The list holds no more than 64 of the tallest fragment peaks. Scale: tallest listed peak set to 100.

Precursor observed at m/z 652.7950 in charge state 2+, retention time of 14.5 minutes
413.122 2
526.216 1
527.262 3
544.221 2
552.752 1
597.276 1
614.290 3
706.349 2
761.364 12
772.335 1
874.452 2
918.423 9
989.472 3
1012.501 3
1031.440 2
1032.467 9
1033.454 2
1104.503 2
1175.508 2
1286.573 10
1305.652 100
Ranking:
* EADDLFSSQHR	high, 99%
Chemical formula: C54H81N17O21
Theoretical neutral mass: 1303.5793 Da
Backbone bonds with an ion: 6 of 10
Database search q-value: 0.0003
From protein: Uncharacterized protein (PDIGIT_LOCUS6694, A0A9W4UCF4)
Protein positions: 1235-1245
Observed mass: 1303.575 Da
Residues whose order the peaks leave open: E1-A2, S8-R11
Annotated peaks: 413.122 is b4-H2O | 526.216 is b5-H2O | 527.262 is y4 | 544.221 is b5 | 552.752 is y9++ | 597.276 is y5-NH3 | 614.290 is y5 | 761.364 is y6 | 874.452 is y7 | 989.472 is y8 | 1104.503 is y9

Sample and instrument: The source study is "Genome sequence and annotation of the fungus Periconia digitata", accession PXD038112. Species of origin: Periconia digitata. Conditions of this sample: strain: Y3 (CNCM I-4278); material: mycelium. The digestion used trypsin. Acquired on timsTOF Pro.